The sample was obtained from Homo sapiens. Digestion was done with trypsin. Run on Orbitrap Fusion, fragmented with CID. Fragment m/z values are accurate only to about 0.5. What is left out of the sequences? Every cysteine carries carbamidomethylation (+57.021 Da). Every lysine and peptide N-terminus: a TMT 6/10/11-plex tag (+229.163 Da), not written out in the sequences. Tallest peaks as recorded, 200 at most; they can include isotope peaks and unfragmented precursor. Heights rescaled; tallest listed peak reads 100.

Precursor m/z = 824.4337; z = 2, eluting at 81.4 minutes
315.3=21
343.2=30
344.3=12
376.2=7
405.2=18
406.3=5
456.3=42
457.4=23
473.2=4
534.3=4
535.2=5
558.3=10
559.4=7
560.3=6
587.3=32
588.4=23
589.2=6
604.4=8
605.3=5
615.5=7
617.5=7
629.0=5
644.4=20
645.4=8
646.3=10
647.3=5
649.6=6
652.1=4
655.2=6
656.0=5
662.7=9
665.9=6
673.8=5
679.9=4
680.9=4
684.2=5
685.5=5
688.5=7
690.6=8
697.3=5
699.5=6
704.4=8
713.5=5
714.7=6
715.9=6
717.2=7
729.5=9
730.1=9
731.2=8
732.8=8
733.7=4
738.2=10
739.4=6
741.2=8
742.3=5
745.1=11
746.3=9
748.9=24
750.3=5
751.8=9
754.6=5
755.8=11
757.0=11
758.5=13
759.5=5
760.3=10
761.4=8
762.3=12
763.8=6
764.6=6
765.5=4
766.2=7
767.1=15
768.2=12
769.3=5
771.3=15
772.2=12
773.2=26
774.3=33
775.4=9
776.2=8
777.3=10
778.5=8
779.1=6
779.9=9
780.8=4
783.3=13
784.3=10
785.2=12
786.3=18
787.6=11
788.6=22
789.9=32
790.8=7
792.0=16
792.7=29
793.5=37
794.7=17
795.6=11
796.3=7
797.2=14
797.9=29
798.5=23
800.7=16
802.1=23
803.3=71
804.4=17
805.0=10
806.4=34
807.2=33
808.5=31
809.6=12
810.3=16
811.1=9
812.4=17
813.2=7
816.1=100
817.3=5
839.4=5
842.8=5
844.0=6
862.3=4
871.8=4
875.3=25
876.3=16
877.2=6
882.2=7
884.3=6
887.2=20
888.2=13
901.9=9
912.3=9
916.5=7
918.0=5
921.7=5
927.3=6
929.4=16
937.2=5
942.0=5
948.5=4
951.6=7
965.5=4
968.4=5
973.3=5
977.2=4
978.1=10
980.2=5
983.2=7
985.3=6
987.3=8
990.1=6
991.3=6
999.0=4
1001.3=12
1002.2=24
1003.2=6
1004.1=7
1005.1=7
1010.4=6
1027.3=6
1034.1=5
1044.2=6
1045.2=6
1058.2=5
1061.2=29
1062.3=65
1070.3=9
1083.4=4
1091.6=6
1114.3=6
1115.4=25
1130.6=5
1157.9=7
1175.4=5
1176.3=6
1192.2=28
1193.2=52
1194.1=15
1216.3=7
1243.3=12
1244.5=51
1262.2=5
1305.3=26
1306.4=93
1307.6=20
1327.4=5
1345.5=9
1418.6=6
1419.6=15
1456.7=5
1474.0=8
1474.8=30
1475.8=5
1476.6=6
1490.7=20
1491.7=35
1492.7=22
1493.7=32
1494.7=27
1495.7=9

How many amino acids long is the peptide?
12 residues in total.

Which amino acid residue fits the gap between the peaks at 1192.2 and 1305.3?
The observed gap, 113.1, agrees with the residue mass of leucine or isoleucine (L/I), 113.1.

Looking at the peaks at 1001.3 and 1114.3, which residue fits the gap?
Here the gap is 113.0, a match for leucine or isoleucine (L/I) with its residue mass of 113.1.

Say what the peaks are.
m/z 405.2: y3+
m/z 875.3: y7+
m/z 1061.2: y9+
m/z 1192.2: y10+
m/z 1305.3: y11+
m/z 343.2: b1+
m/z 456.3: b2+
m/z 587.3: b3+
m/z 773.2: b5+
m/z 887.2: b6+
m/z 1001.3: b7+
m/z 1114.3: b8+
m/z 1243.3: b9+
m/z 987.3: y8-NH3+
m/z 644.4: b4+ or y11-H2O++
m/z 816.1: precursor-NH3++
m/z 406.3: y3+ iso1
m/z 876.3: y7+ iso1
m/z 888.2: b6+ iso1

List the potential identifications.
LLMGENNLETER
Est. probability: 0.99